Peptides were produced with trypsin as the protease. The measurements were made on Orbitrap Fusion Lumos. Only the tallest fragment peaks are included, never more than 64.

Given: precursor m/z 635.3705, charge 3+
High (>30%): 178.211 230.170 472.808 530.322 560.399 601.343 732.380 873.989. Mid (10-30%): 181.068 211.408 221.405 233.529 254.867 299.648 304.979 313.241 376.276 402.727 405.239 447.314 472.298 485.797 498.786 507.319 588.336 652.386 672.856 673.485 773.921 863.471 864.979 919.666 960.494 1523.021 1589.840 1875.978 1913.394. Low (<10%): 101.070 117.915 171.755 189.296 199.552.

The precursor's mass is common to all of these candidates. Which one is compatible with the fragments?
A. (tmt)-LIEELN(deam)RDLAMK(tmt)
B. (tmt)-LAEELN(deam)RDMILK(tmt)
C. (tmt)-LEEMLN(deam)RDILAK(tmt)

Option C: (tmt)-LEEMLN(deam)RDILAK(tmt). Matching b and y ions: 2 for A, 1 for B and 12 for C.

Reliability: almost certain, 99%
Fragment ions:
230.170	tag ion
376.276	y1
447.314	y2
472.298	b2
472.808	y6++
530.322	y7++
560.399	y3
601.343	b3
652.386	y9++
672.856	b9++
673.485	y4
732.380	b4
960.494	b6